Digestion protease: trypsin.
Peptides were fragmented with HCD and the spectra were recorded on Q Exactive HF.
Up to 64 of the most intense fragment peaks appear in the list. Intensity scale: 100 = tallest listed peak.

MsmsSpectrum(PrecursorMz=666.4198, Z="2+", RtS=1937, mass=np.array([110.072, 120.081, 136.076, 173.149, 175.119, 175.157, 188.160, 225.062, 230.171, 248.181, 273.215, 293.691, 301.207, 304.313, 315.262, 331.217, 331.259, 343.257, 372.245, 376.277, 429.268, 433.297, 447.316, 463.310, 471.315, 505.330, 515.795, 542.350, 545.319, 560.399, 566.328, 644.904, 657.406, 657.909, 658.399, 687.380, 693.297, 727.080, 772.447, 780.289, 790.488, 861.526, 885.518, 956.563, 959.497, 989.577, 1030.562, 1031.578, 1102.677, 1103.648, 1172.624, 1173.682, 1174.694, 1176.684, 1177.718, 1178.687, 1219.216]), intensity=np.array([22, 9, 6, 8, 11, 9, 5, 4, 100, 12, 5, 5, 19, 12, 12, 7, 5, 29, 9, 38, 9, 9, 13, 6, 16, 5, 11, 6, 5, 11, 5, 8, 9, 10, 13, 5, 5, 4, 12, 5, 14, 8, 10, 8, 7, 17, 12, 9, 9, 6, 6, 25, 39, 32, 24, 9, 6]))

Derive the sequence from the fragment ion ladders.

The 2+ precursor at m/z 666.4198 corresponds to a neutral mass of 1330.825 Da.

The y ions, taken from the C-terminus, build up from water plus a proton (19.018):
y1 376.277: +357.259 = K(+229.16)
y2 447.316: +71.039 = A
y3 560.399: +113.083 = L/I
y5 790.488: +230.089 = a gap, perhaps E + T, or M + V
y6 861.526: +71.038 = A
y7 989.577: +128.051 = Q
Final y -> MH+: 342.26 = L/I with the terminal +229.16

b fragments, read from the N-terminus, starting with one proton (1.007):
b1 343.257: +342.250 = L/I with the terminal +229.16
b2 471.315: +128.058 = Q
b3 542.350: +71.035 = A
b5 772.447: +230.097 = a gap, perhaps E + T, or M + V
b6 885.518: +113.071 = L/I
b7 956.563: +71.045 = A
Whole peptide (MH+, less water) minus the last b ion: 357.26 = K(+229.16)

From these steps alone: (tmt)-LQA<gap 230.097>LAK(tmt). I and L are not distinguished.

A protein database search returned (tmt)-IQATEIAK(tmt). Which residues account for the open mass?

TE accounts for the 230.097 gap (calc. 230.090).
The peptide's calculated mass is 1330.823 Da.

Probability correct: 0.99
Assigned peaks:
230.171,tag ion
315.262,a1
343.257,b1
376.277,y1
447.316,y2
471.315,b2
542.350,b3
560.399,y3
657.406,precursor-H2O++
657.909,precursor-NH3++
772.447,b5
790.488,y5
861.526,y6
885.518,b6
956.563,b7
989.577,y7